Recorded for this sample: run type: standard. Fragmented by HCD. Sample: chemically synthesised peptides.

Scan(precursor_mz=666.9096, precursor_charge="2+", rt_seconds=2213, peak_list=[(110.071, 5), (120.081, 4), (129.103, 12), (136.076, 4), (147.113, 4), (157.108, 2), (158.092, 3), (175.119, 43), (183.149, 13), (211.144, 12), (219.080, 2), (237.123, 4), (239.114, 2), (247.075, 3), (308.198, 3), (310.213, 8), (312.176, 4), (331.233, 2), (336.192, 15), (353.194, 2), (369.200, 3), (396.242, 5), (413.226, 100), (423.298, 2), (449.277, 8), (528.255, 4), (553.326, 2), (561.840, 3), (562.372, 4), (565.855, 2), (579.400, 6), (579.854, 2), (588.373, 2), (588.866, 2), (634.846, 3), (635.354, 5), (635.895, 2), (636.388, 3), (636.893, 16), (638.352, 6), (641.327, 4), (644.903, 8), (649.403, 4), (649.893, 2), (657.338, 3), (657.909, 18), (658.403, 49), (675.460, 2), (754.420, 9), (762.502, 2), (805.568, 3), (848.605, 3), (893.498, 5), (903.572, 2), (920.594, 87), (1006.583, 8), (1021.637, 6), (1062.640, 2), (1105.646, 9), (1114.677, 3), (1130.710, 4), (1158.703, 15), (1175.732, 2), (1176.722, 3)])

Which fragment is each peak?
y1 +R	175.119
y2 +H	312.176
y3 +T	413.226
y4 +D	528.255
y6 +IL	754.420
y9 2+ +VLR	561.840
b2 +PI	211.144
b3 +V	310.213
b4 +L	423.298
b5 +R	579.400
b7 +IL	805.568
b8 +D	920.594
b9 +T	1021.637
b10 +H	1158.703
b10 2+	579.854
y1-H2O	157.108
y1-NH3	158.092
y6-NH3 2+	369.200
y7-NH3	893.498
y8-NH3	1006.583
y9-NH3	1105.646
y9-NH3 2+	553.326
b5-NH3	562.372
b6-NH3	675.460
b8-NH3	903.572
a2	183.149
a10	1130.710
parent-H2O 2+	657.909
parent-NH3 2+	658.403
internal TH	239.114
imm H	110.071

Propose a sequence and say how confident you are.
PIVLRILDTHR
Est. probability: 99%
Close rivals: none

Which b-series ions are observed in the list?
b2, b3, b4, b5, b7, b8, b9 and b10.